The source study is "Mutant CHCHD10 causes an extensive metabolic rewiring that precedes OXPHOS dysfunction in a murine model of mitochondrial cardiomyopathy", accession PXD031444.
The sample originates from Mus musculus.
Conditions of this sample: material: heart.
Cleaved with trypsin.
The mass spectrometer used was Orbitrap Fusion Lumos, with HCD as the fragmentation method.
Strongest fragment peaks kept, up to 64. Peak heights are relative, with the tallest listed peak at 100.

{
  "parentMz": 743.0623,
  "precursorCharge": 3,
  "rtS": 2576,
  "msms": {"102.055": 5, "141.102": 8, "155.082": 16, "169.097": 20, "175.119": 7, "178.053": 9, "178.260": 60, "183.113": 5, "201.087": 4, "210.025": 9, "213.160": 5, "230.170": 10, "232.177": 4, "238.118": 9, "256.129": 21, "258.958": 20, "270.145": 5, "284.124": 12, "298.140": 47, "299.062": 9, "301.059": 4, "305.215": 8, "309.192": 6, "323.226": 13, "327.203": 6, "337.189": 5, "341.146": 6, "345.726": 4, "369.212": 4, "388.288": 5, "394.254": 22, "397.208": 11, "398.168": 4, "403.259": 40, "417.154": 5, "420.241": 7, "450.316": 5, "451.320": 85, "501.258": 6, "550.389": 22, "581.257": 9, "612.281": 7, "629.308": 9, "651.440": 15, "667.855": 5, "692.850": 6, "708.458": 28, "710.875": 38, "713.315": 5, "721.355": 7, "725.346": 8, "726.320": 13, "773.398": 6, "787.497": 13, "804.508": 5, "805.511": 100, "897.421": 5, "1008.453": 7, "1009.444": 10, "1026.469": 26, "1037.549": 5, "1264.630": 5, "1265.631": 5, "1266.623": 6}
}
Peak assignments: y1 = 451.320 | y2 = 550.389 | y3 = 651.440 | y4 = 708.458 | y5 = 805.511 | y5++ = 403.259 | b2 = 213.160 | b6 = 629.308 | b10 = 897.421 | b11 = 1026.469 | y4-H2O++ = 345.726 | y5-H2O = 787.497 | y5-H2O++ = 394.254 | b6-NH3 = 612.281 | b8-H2O = 725.346 | b8-NH3 = 726.320 | b11-H2O = 1008.453 | b11-NH3 = 1009.444 | int. PA-CO = 141.102 | int. GP = 155.082 | int. PA = 169.097 | int. AE = 201.087 | int. PGT-H2O = 238.118 | int. PGT = 256.129 | int. PGE = 284.124 | int. EPA = 298.140 | int. GPGE = 341.146 | int. PAEV = 397.208 | int. AC(cam)NA = 417.154 | int. PGEPAE = 581.257 | imm. E = 102.055 | intact tag = 305.215
Plausible peptides:
#1 VLAC(cam)NAGGPGEPAEVPGTVK(tmtpro) [highly likely]
Modifications: carbamidomethylation on C4 and a TMTpro tag on K20; Formula: C90[13C]7H160N24[15N]2O31S; Calculated mass: 2226.1639 Da; Mass error: +0.5 ppm; Backbone bonds with an ion: 9 of 19; Protein match: Titin (Ttn, A2ASS6); Protein positions: 31896-31915; Residues whose order the peaks leave open: V1-L2, A3-A6, G7-G10, P12-V15